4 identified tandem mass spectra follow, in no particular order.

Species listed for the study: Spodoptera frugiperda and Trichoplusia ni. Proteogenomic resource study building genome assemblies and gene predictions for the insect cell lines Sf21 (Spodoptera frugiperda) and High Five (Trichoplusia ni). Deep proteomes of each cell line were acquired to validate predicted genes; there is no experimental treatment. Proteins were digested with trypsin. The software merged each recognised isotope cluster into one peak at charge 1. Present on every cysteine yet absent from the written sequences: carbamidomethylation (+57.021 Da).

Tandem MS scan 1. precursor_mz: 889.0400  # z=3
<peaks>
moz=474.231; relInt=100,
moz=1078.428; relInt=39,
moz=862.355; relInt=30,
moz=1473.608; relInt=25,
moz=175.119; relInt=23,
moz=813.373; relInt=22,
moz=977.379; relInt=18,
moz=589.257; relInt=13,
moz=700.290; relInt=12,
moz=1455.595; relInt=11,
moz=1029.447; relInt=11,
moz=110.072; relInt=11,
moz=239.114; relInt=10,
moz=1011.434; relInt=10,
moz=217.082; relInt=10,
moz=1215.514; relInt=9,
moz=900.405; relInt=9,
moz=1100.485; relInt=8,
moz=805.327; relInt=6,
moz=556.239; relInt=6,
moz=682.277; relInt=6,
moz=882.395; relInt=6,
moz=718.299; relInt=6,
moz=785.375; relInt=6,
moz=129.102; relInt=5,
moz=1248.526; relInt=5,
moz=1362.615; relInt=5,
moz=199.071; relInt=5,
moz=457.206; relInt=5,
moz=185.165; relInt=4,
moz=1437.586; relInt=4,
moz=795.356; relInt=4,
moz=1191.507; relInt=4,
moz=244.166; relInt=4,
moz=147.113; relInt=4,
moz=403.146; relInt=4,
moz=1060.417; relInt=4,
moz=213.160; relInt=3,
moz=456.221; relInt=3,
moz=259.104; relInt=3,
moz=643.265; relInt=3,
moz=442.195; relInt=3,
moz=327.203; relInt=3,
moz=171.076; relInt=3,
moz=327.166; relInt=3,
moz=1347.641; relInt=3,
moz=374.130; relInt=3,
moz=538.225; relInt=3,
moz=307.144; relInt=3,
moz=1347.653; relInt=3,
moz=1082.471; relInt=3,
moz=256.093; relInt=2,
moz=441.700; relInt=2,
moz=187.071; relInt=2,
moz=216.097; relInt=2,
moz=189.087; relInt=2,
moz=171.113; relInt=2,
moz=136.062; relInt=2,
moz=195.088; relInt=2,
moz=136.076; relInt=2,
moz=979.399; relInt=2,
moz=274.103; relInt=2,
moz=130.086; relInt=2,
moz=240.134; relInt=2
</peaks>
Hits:
* HTSTESGLSEADSNGLTN[Deamidated]GSEDPSDR isolated at M+1 (90%)
Calculated mass: 2663.1067 Da | Intensity explained: 88% | Organism: Spodoptera frugiperda | Precursor neutral mass: 2664.098 Da (M+1 peak)
Labelled peaks:
<peaks>
moz=474.231; relInt=100; id=y4,
moz=1078.428; relInt=39; id=y10,
moz=862.355; relInt=30; id=y8,
moz=1473.608; relInt=25; id=b15,
moz=175.119; relInt=23; id=y1,
moz=813.373; relInt=22; id=b8,
moz=977.379; relInt=18; id=y9,
moz=589.257; relInt=13; id=y5,
moz=700.290; relInt=12; id=b7,
moz=1455.595; relInt=11; id=b15-H2O,
moz=1029.447; relInt=11; id=b10,
moz=110.072; relInt=11; id=H immonium,
moz=239.114; relInt=10; id=b2,
moz=1011.434; relInt=10; id=y20++,
moz=217.082; relInt=10; id=internal ES,
moz=1215.514; relInt=9; id=b12,
moz=900.405; relInt=9; id=b9,
moz=1100.485; relInt=8; id=b11,
moz=805.327; relInt=6; id=y7,
moz=556.239; relInt=6; id=b5,
moz=682.277; relInt=6; id=b7-H2O,
moz=882.395; relInt=6; id=b9-H2O,
moz=718.299; relInt=6; id=y6,
moz=785.375; relInt=6; id=a8,
moz=129.102; relInt=5; id=none,
moz=1248.526; relInt=5; id=y12,
moz=1362.615; relInt=5; id=none,
moz=199.071; relInt=5; id=internal ES-H2O,
moz=457.206; relInt=5; id=y4-NH3,
moz=185.165; relInt=4; id=none,
moz=1437.586; relInt=4; id=none,
moz=795.356; relInt=4; id=b8-H2O,
moz=1191.507; relInt=4; id=y11,
moz=244.166; relInt=4; id=none,
moz=147.113; relInt=4; id=none,
moz=403.146; relInt=4; id=internal SEAD,
moz=1060.417; relInt=4; id=y10-H2O,
moz=213.160; relInt=3; id=none,
moz=456.221; relInt=3; id=y4-H2O,
moz=259.104; relInt=3; id=internal SNG,
moz=643.265; relInt=3; id=b6,
moz=442.195; relInt=3; id=none,
moz=327.203; relInt=3; id=none,
moz=171.076; relInt=3; id=internal TS-H2O,
moz=327.166; relInt=3; id=none,
moz=1347.641; relInt=3; id=none,
moz=374.130; relInt=3; id=internal DSNG,
moz=538.225; relInt=3; id=b5-H2O,
moz=307.144; relInt=3; id=none,
moz=1347.653; relInt=3; id=none,
moz=1082.471; relInt=3; id=b11-H2O,
moz=256.093; relInt=2; id=internal ESG-H2O,
moz=441.700; relInt=2; id=b9-H2O++,
moz=187.071; relInt=2; id=internal AD,
moz=216.097; relInt=2; id=none,
moz=189.087; relInt=2; id=internal TS,
moz=171.113; relInt=2; id=internal GL,
moz=136.062; relInt=2; id=none,
moz=195.088; relInt=2; id=none,
moz=136.076; relInt=2; id=none,
moz=979.399; relInt=2; id=none,
moz=274.103; relInt=2; id=internal ESG,
moz=130.086; relInt=2; id=none,
moz=240.134; relInt=2; id=none
</peaks>

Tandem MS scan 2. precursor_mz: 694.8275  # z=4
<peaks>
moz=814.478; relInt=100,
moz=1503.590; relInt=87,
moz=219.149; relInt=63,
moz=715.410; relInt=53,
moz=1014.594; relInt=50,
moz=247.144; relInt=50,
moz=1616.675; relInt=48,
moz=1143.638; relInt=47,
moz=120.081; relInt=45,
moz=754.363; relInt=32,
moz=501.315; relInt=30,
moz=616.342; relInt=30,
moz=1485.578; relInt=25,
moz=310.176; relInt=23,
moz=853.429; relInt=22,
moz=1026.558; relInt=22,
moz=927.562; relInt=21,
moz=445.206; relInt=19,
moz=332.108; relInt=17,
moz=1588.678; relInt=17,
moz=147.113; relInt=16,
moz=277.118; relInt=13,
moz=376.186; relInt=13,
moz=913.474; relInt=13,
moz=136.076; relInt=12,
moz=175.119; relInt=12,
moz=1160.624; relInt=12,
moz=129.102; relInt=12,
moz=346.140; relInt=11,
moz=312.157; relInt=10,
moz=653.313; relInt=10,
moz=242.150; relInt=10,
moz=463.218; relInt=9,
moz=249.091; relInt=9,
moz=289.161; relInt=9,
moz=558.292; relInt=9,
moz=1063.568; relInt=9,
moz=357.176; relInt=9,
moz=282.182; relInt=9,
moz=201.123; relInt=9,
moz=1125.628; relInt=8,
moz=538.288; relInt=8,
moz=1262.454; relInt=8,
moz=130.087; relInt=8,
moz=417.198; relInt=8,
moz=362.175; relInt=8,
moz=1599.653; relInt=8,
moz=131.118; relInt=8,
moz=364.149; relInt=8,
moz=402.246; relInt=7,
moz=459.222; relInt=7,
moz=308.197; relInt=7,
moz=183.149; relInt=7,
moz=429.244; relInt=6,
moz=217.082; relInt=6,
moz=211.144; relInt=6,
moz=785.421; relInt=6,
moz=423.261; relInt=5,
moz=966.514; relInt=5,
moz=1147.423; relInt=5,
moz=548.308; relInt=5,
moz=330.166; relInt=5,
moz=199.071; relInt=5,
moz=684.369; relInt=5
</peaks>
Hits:
* LQDLDQEPAPDQDLPPLVTDDIYK plus a calcium ion in place of two protons (+37.947 Da), site not determined (90%)
Organism: Spodoptera frugiperda | Precursor neutral mass: 2775.281 Da
Labelled peaks:
<peaks>
moz=814.478; relInt=100; id=none,
moz=1503.590; relInt=87; id=b13,
moz=219.149; relInt=63; id=none,
moz=715.410; relInt=53; id=none,
moz=1014.594; relInt=50; id=none,
moz=247.144; relInt=50; id=none,
moz=1616.675; relInt=48; id=b14,
moz=1143.638; relInt=47; id=none,
moz=120.081; relInt=45; id=none,
moz=754.363; relInt=32; id=y6,
moz=501.315; relInt=30; id=none,
moz=616.342; relInt=30; id=none,
moz=1485.578; relInt=25; id=b13-H2O,
moz=310.176; relInt=23; id=y2,
moz=853.429; relInt=22; id=y7,
moz=1026.558; relInt=22; id=none,
moz=927.562; relInt=21; id=none,
moz=445.206; relInt=19; id=none,
moz=332.108; relInt=17; id=internal TDD,
moz=1588.678; relInt=17; id=a14,
moz=147.113; relInt=16; id=y1,
moz=277.118; relInt=13; id=none,
moz=376.186; relInt=13; id=none,
moz=913.474; relInt=13; id=none,
moz=136.076; relInt=12; id=Y immonium,
moz=175.119; relInt=12; id=none,
moz=1160.624; relInt=12; id=y10,
moz=129.102; relInt=12; id=y1-H2O,
moz=346.140; relInt=11; id=none,
moz=312.157; relInt=10; id=none,
moz=653.313; relInt=10; id=y5,
moz=242.150; relInt=10; id=b2,
moz=463.218; relInt=9; id=none,
moz=249.091; relInt=9; id=none,
moz=289.161; relInt=9; id=none,
moz=558.292; relInt=9; id=none,
moz=1063.568; relInt=9; id=y9,
moz=357.176; relInt=9; id=b3,
moz=282.182; relInt=9; id=none,
moz=201.123; relInt=9; id=none,
moz=1125.628; relInt=8; id=none,
moz=538.288; relInt=8; id=y4,
moz=1262.454; relInt=8; id=none,
moz=130.087; relInt=8; id=y1-NH3,
moz=417.198; relInt=8; id=none,
moz=362.175; relInt=8; id=none,
moz=1599.653; relInt=8; id=b14-NH3,
moz=131.118; relInt=8; id=none,
moz=364.149; relInt=8; id=none,
moz=402.246; relInt=7; id=none,
moz=459.222; relInt=7; id=none,
moz=308.197; relInt=7; id=internal LPP,
moz=183.149; relInt=7; id=none,
moz=429.244; relInt=6; id=none,
moz=217.082; relInt=6; id=none,
moz=211.144; relInt=6; id=none,
moz=785.421; relInt=6; id=none,
moz=423.261; relInt=5; id=y3,
moz=966.514; relInt=5; id=y8,
moz=1147.423; relInt=5; id=none,
moz=548.308; relInt=5; id=none,
moz=330.166; relInt=5; id=none,
moz=199.071; relInt=5; id=none,
moz=684.369; relInt=5; id=none
</peaks>

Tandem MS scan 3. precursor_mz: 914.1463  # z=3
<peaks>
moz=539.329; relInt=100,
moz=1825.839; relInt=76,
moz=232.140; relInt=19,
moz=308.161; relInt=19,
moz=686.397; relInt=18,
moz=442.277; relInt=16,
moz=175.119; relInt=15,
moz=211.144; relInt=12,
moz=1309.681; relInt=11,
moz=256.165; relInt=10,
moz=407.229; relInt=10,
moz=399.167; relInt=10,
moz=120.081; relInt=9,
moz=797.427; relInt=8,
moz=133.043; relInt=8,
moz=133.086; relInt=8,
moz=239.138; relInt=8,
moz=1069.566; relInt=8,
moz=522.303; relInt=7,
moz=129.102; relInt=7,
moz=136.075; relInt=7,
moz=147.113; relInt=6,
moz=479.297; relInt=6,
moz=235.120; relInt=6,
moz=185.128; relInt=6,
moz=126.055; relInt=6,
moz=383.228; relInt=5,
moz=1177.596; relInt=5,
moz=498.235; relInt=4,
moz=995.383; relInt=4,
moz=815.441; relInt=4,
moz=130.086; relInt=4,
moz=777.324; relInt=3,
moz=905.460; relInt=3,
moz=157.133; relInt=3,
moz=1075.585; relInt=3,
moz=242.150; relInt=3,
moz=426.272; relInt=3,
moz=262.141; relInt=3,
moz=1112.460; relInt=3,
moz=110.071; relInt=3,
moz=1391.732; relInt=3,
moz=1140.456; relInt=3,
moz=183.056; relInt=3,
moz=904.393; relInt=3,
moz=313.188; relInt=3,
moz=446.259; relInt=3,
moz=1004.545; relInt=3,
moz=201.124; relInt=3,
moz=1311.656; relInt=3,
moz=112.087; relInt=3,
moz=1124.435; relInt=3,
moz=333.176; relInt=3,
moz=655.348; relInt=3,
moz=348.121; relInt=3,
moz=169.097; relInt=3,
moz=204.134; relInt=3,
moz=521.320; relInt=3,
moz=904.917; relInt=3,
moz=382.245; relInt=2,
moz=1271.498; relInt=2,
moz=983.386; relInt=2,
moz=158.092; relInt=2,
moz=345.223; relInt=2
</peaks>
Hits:
* IASCM[Oxidation]EALGALLALPHAVAASMVLADK isolated at M+1 (90%)
Calculated mass: 2738.4169 Da | Intensity explained: 13% | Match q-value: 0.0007 | Precursor neutral mass: 2739.417 Da (M+1 peak)
Labelled peaks:
<peaks>
moz=539.329; relInt=100; id=none,
moz=1825.839; relInt=76; id=none,
moz=232.140; relInt=19; id=none,
moz=308.161; relInt=19; id=none,
moz=686.397; relInt=18; id=none,
moz=442.277; relInt=16; id=none,
moz=175.119; relInt=15; id=none,
moz=211.144; relInt=12; id=none,
moz=1309.681; relInt=11; id=y13,
moz=256.165; relInt=10; id=none,
moz=407.229; relInt=10; id=none,
moz=399.167; relInt=10; id=none,
moz=120.081; relInt=9; id=none,
moz=797.427; relInt=8; id=none,
moz=133.043; relInt=8; id=C(cam) immonium,
moz=133.086; relInt=8; id=none,
moz=239.138; relInt=8; id=none,
moz=1069.566; relInt=8; id=none,
moz=522.303; relInt=7; id=none,
moz=129.102; relInt=7; id=y1-H2O,
moz=136.075; relInt=7; id=none,
moz=147.113; relInt=6; id=y1,
moz=479.297; relInt=6; id=none,
moz=235.120; relInt=6; id=none,
moz=185.128; relInt=6; id=b2,
moz=126.055; relInt=6; id=none,
moz=383.228; relInt=5; id=none,
moz=1177.596; relInt=5; id=none,
moz=498.235; relInt=4; id=none,
moz=995.383; relInt=4; id=none,
moz=815.441; relInt=4; id=none,
moz=130.086; relInt=4; id=y1-NH3,
moz=777.324; relInt=3; id=none,
moz=905.460; relInt=3; id=y9,
moz=157.133; relInt=3; id=a2,
moz=1075.585; relInt=3; id=y11,
moz=242.150; relInt=3; id=none,
moz=426.272; relInt=3; id=none,
moz=262.141; relInt=3; id=y2,
moz=1112.460; relInt=3; id=none,
moz=110.071; relInt=3; id=H immonium,
moz=1391.732; relInt=3; id=none,
moz=1140.456; relInt=3; id=none,
moz=183.056; relInt=3; id=none,
moz=904.393; relInt=3; id=none,
moz=313.188; relInt=3; id=none,
moz=446.259; relInt=3; id=y4,
moz=1004.545; relInt=3; id=y10,
moz=201.124; relInt=3; id=none,
moz=1311.656; relInt=3; id=none,
moz=112.087; relInt=3; id=none,
moz=1124.435; relInt=3; id=none,
moz=333.176; relInt=3; id=y3,
moz=655.348; relInt=3; id=y13++,
moz=348.121; relInt=3; id=none,
moz=169.097; relInt=3; id=none,
moz=204.134; relInt=3; id=none,
moz=521.320; relInt=3; id=none,
moz=904.917; relInt=3; id=none,
moz=382.245; relInt=2; id=none,
moz=1271.498; relInt=2; id=none,
moz=983.386; relInt=2; id=none,
moz=158.092; relInt=2; id=none,
moz=345.223; relInt=2; id=none
</peaks>

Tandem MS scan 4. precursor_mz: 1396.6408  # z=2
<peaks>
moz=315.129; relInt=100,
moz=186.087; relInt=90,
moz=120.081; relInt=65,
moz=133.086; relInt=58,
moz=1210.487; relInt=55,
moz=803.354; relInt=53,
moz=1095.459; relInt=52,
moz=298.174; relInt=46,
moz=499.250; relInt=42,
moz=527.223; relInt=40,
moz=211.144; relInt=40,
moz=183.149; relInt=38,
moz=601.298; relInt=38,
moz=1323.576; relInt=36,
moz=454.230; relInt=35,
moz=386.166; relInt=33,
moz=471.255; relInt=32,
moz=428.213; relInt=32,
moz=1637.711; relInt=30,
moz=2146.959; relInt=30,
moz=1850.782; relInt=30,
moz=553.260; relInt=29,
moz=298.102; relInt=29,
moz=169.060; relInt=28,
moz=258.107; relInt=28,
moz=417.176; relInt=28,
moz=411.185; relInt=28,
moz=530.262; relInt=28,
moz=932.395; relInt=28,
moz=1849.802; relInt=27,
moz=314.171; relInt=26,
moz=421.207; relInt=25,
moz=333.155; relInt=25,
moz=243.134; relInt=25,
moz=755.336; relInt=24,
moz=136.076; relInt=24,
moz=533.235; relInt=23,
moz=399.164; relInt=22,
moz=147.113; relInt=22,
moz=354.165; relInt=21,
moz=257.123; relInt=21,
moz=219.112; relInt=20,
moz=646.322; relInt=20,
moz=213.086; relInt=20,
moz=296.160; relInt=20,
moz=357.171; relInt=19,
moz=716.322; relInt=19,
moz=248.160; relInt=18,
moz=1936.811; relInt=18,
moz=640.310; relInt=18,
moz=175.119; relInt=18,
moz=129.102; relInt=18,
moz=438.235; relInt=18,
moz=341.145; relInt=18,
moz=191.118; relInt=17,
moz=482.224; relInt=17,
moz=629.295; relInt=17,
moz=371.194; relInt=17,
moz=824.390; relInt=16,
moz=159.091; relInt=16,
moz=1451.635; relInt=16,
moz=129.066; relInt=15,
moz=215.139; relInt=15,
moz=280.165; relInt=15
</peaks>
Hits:
* GQELAFPLSPDWQIDYESYDW[Trp->Kynurenin]TK (90%)
Calculated mass: 2791.2653 Da | Intensity explained: 78% | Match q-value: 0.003 | Precursor neutral mass: 2791.267 Da
Labelled peaks:
<peaks>
moz=315.129; relInt=100; id=b3,
moz=186.087; relInt=90; id=b2,
moz=120.081; relInt=65; id=F immonium,
moz=133.086; relInt=58; id=none,
moz=1210.487; relInt=55; id=y9,
moz=803.354; relInt=53; id=y6,
moz=1095.459; relInt=52; id=y8,
moz=298.174; relInt=46; id=internal PLS,
moz=499.250; relInt=42; id=b5,
moz=527.223; relInt=40; id=internal PDWQ,
moz=211.144; relInt=40; id=internal PL,
moz=183.149; relInt=38; id=internal PL-CO,
moz=601.298; relInt=38; id=none,
moz=1323.576; relInt=36; id=y10,
moz=454.230; relInt=35; id=none,
moz=386.166; relInt=33; id=none,
moz=471.255; relInt=32; id=a5,
moz=428.213; relInt=32; id=b4,
moz=1637.711; relInt=30; id=y12,
moz=2146.959; relInt=30; id=y17,
moz=1850.782; relInt=30; id=none,
moz=553.260; relInt=29; id=y4,
moz=298.102; relInt=29; id=b3-NH3,
moz=169.060; relInt=28; id=b2-NH3,
moz=258.107; relInt=28; id=internal QE,
moz=417.176; relInt=28; id=none,
moz=411.185; relInt=28; id=b4-NH3,
moz=530.262; relInt=28; id=none,
moz=932.395; relInt=28; id=y7,
moz=1849.802; relInt=27; id=y14,
moz=314.171; relInt=26; id=internal ELA,
moz=421.207; relInt=25; id=y3-NH3,
moz=333.155; relInt=25; id=none,
moz=243.134; relInt=25; id=internal EL,
moz=755.336; relInt=24; id=internal PDWQID,
moz=136.076; relInt=24; id=Y immonium,
moz=533.235; relInt=23; id=none,
moz=399.164; relInt=22; id=internal PDW,
moz=147.113; relInt=22; id=y1,
moz=354.165; relInt=21; id=none,
moz=257.123; relInt=21; id=none,
moz=219.112; relInt=20; id=internal AF,
moz=646.322; relInt=20; id=b6,
moz=213.086; relInt=20; id=internal PD,
moz=296.160; relInt=20; id=internal ELA-H2O,
moz=357.171; relInt=19; id=none,
moz=716.322; relInt=19; id=y5,
moz=248.160; relInt=18; id=y2,
moz=1936.811; relInt=18; id=y15,
moz=640.310; relInt=18; id=internal PDWQI,
moz=175.119; relInt=18; id=none,
moz=129.102; relInt=18; id=y1-H2O,
moz=438.235; relInt=18; id=y3,
moz=341.145; relInt=18; id=none,
moz=191.118; relInt=17; id=internal AF-CO,
moz=482.224; relInt=17; id=b5-NH3,
moz=629.295; relInt=17; id=b6-NH3,
moz=371.194; relInt=17; id=internal QEL,
moz=824.390; relInt=16; id=none,
moz=159.091; relInt=16; id=W immonium,
moz=1451.635; relInt=16; id=y11,
moz=129.066; relInt=15; id=none,
moz=215.139; relInt=15; id=internal EL-CO,
moz=280.165; relInt=15; id=internal PLS-H2O
</peaks>